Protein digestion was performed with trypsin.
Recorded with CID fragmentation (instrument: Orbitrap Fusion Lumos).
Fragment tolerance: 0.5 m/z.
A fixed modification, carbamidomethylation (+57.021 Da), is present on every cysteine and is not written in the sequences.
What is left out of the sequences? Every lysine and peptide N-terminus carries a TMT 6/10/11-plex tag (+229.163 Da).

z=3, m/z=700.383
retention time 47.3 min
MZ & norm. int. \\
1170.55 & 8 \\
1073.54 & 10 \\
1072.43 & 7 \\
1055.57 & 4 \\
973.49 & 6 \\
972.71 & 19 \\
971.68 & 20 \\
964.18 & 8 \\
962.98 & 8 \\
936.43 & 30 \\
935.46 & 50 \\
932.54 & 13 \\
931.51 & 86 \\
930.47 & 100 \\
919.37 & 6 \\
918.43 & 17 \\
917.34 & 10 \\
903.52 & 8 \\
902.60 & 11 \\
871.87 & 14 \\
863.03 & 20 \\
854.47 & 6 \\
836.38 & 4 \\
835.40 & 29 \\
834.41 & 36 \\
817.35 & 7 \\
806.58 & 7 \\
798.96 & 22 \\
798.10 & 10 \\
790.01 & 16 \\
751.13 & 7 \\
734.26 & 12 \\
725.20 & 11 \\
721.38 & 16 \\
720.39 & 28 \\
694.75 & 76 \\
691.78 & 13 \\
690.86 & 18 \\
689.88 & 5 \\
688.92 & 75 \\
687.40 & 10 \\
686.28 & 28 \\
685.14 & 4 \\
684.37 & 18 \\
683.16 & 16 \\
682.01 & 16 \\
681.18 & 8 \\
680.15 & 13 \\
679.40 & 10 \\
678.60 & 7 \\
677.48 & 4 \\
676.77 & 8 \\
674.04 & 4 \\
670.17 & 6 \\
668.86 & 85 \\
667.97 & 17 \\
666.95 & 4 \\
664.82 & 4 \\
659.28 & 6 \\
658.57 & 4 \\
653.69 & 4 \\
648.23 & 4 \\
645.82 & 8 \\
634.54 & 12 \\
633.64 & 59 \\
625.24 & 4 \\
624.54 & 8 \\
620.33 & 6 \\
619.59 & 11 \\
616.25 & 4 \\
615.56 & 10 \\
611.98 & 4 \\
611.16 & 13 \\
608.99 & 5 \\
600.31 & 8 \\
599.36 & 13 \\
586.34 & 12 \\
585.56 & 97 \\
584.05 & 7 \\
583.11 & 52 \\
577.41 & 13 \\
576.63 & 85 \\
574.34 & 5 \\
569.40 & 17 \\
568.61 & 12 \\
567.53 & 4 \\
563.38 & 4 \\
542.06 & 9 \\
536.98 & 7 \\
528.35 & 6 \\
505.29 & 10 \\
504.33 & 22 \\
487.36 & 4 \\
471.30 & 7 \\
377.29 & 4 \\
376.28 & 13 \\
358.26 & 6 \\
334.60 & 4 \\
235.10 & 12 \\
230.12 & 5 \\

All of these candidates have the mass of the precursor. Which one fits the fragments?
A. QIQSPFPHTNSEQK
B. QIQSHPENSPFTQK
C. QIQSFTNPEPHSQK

Chosen: A (QIQSPFPHTNSEQK). Matches (b and y ions) = 21 for A, 11 for B and 11 for C.

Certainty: 0.99
Identified fragments:
b6 930.47
y8++ 585.56
b9++ 633.64
b8++ 583.11
y6 935.46
y5 834.41
y6 isotope 936.43
b4 686.28
y4 720.39
y2 504.33
b10++ 690.86
y6-NH3 918.43
y4 isotope 721.38
b3 599.36
y1 376.28
b4 isotope 687.40
y2 isotope 505.29
y5-NH3 817.35
b2 471.30
y6-NH3 isotope 919.37
y1 isotope 377.29